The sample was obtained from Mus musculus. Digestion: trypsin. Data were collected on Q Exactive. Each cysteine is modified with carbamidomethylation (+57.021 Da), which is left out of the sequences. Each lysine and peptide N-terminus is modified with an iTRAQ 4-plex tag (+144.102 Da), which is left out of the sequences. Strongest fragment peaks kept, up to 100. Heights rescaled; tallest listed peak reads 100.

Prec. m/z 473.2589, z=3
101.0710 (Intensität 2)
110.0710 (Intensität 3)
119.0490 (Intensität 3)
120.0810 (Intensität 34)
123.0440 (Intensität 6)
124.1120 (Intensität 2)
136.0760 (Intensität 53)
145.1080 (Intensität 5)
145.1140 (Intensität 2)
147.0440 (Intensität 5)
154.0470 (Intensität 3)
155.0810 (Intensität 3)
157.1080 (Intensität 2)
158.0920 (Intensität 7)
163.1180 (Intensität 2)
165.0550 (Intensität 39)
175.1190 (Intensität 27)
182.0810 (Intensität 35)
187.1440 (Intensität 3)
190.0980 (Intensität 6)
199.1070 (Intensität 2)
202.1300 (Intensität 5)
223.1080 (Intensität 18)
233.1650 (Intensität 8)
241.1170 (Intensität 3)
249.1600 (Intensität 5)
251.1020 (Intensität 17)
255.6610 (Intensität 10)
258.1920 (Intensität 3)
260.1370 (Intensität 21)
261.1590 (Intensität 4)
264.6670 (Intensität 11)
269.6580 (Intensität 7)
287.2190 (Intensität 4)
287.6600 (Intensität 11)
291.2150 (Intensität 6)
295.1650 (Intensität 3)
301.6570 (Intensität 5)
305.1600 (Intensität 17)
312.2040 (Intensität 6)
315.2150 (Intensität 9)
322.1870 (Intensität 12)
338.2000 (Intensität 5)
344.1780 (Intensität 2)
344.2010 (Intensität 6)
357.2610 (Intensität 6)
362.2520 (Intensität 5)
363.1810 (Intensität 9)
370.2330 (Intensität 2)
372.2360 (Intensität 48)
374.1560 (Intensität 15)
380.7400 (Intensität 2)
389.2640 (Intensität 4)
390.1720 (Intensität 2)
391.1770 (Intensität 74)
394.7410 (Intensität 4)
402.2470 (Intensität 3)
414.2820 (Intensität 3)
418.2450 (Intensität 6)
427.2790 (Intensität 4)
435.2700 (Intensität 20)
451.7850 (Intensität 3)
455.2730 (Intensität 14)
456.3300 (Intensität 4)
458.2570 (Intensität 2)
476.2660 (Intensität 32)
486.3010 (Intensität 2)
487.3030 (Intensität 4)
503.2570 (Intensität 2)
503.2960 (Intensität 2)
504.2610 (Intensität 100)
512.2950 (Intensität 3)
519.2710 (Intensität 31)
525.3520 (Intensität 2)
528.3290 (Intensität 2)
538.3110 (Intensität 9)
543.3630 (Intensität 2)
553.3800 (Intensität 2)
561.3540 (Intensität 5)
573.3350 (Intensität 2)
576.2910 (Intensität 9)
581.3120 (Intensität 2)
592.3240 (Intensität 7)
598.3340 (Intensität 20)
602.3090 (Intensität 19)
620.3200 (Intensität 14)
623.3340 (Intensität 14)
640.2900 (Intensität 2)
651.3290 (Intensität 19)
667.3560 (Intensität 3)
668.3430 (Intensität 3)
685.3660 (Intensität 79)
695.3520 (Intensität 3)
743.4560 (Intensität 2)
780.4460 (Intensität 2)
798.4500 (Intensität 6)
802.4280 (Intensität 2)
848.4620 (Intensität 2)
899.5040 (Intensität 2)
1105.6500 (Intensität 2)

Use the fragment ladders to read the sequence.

With a charge of 3+, the precursor at m/z 473.2589 amounts to 1416.755 Da as a neutral molecule.

Take water plus a proton (19.018) as the start and read the y series from the C-terminus:
y1 175.1190: +156.1012 = R
y2 322.1870: +147.0680 = F
y3 435.2700: +113.0830 = L/I
y4 598.3340: +163.0640 = Y
y5 685.3660: +87.0320 = S
y6 798.4500: +113.0840 = L/I
y7 899.5040: +101.0540 = T
From the final y ion to the full peptide (MH+): 518.26 = a stretch of undetermined residues

From the N-terminus, the b series, with one proton (1.007) as its origin:
b1 202.1300: +201.1227 = G with the terminal +144.10
b2 315.2150: +113.0850 = L/I
b3 372.2360: +57.0210 = G
b4 519.2710: +147.0350 = M(+15.99)
b5 620.3200: +101.0490 = T

Record: peptide GLGM[+15.9949]TLSYLFR, matched; mass 1416.756 Da, calculated. The mass differences alone cannot distinguish L from I.

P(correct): 0.99
Interpreted peaks:
  685.37 y5
  136.08 imm(Y)
  372.24 b3
  120.08 imm(F)
  519.27 b4
  175.12 y1
  435.27 y3
  598.33 y4
  602.31 b5-18
  305.16 y2-17
  620.32 b5
  455.27 b4-64
  322.19 y2
  315.22 b2
  158.09 y1-17
  592.32 a5
  798.45 y6
  418.25 y3-17
  202.13 b1
  145.11 tag ion
  287.22 a2
  667.36 y5-18
  668.34 y5-17
  780.45 y6-18
  899.50 y7
  802.43 b7-18
  157.11 y1-18
  581.31 y4-17